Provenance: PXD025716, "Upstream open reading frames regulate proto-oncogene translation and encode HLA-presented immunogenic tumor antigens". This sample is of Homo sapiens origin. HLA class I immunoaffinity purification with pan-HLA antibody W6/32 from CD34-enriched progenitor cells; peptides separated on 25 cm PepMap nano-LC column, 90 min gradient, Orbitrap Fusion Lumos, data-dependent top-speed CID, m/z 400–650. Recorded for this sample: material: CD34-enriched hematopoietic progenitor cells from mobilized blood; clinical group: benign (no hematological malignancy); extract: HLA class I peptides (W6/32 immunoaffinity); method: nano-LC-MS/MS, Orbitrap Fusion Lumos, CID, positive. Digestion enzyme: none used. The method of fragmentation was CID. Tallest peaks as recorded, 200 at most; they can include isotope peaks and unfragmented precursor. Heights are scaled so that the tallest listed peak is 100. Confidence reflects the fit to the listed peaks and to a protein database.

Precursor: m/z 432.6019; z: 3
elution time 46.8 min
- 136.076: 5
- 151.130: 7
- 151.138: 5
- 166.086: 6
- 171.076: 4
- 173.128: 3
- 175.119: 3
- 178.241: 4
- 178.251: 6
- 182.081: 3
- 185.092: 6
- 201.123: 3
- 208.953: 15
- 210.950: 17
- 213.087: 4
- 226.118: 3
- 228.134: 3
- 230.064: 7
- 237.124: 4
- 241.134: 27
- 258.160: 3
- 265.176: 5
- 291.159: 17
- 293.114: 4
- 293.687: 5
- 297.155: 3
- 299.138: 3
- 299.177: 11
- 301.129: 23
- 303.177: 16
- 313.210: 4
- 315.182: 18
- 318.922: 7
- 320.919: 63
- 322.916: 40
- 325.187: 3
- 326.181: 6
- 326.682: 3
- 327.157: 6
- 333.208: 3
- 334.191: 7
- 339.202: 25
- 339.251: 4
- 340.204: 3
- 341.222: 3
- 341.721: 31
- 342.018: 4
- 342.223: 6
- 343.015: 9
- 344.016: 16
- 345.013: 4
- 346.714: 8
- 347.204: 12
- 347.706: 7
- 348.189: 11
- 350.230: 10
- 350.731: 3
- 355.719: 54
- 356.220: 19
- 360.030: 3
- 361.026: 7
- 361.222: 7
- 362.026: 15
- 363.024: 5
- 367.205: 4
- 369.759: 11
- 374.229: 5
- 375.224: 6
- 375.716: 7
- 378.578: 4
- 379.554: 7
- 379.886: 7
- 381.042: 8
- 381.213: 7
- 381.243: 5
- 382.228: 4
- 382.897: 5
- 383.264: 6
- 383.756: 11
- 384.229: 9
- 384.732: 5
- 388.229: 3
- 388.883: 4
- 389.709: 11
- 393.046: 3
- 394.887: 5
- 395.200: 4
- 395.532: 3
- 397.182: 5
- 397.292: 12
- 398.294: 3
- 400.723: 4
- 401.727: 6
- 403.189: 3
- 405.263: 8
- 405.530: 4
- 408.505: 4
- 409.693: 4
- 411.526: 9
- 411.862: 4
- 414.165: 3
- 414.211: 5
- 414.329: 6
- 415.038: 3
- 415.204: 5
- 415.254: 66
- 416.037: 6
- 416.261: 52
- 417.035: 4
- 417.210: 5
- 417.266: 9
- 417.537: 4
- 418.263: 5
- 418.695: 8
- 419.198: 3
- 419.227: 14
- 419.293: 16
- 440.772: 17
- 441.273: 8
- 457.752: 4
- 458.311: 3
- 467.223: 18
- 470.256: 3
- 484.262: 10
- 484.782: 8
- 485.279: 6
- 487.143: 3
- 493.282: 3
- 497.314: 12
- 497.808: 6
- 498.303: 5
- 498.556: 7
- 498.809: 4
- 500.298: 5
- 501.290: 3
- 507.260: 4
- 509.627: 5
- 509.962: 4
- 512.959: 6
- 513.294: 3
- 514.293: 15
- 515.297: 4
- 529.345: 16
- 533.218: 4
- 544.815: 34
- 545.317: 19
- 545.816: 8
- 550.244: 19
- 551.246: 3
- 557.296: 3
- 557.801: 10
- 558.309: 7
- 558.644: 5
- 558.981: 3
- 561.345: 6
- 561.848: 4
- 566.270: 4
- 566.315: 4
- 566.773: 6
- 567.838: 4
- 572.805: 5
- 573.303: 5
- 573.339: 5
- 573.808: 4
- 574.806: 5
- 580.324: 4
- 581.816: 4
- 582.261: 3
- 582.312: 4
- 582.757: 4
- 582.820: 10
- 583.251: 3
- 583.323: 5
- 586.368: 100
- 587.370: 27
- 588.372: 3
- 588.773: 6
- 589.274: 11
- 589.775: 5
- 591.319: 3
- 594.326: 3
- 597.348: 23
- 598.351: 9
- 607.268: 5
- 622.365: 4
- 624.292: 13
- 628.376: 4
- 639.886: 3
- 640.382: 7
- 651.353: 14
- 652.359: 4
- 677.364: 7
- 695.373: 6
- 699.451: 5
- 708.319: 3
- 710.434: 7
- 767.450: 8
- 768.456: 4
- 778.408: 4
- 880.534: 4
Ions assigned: 175.12 [y1], 303.18 [y2], 529.35 [y4], 265.18 [y4^2], 586.37 [y5], 293.69 [y5^2], 699.45 [y6], 350.23 [y6^2], 484.26 [b4], 597.35 [b5], 299.18 [b5^2], 710.43 [b6], 355.72 [b6^2], 767.45 [b7], 384.23 [b7^2], 880.53 [b8], 440.77 [b8^2], 497.31 [b9^2], 561.35 [b10^2], 497.81 [y9-NH3^2], 580.32 [b5-NH3], 346.71 [b6-H2O^2], 347.20 [b6-NH3^2], 375.22 [b7-H2O^2], 375.72 [b7-NH3^2], 347.71 [b6-NH3^2 isotope], 350.73 [y6^2 isotope], 356.22 [b6^2 isotope], 384.73 [b7^2 isotope], 441.27 [b8^2 isotope], 561.85 [b10^2 isotope], 587.37 [y5 isotope], 588.37 [y5 2nd isotope], 598.35 [b5 isotope], 768.46 [b7 isotope]
What it could be: {"QRAQLLGLIQR": "firm, 99%"}
Modifications: none
Calculated monoisotopic mass: 1294.7834 Da
Bond coverage: 7 of 10
From protein: GTPase IMAP family member 4 (GIMAP4, Q9NUV9)
Species: Homo sapiens